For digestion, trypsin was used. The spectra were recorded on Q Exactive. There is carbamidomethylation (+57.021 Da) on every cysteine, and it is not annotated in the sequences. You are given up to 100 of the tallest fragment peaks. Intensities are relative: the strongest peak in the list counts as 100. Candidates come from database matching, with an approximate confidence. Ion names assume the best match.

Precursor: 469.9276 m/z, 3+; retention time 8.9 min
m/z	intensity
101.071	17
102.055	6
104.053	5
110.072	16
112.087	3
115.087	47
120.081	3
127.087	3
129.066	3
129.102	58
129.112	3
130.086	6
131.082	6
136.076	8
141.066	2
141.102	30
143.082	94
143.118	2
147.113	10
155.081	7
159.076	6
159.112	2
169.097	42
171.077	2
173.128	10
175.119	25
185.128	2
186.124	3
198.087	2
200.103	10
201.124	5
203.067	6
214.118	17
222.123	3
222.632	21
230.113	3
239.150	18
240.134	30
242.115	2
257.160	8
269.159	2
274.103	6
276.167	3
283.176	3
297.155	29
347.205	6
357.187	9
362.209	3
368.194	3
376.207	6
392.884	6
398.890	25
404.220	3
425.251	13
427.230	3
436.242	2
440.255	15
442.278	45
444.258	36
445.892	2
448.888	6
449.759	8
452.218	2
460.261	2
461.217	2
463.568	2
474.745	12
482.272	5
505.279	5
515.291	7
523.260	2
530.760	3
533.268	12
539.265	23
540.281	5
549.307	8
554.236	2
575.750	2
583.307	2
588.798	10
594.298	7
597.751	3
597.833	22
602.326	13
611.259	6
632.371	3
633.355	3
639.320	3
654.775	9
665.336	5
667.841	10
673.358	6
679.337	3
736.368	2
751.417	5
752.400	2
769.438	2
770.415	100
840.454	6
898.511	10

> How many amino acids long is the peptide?
It contains 15 residues.

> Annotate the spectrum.
175.119 is y1 | 276.167 is y2 | 347.205 is y3 | 444.258 is y4 | 222.632 is y4++ | 515.291 is y5 | 602.326 is y6 | 673.358 is y7 | 770.415 is y8 | 898.511 is y9 | 449.759 is y9++ | 549.307 is y11++ | 597.833 is y12++ | 398.890 is y12+++ | 633.355 is y13++ | 143.082 is b2 | 214.118 is b3 | 427.230 is y4-NH3 | 752.400 is y8-H2O | 505.279 is y10-NH3++ | 115.087 is a2 | 186.124 is a3 | 230.113 is internal ASA | 240.134 is internal AAP | 297.155 is internal PAQ | 368.194 is internal APAQ | 425.251 is internal PAQK | 101.071 is Imm-Q | 112.087 is Imm-R-NH3

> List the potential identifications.
AAAPAQKPASAPATR, probability 99%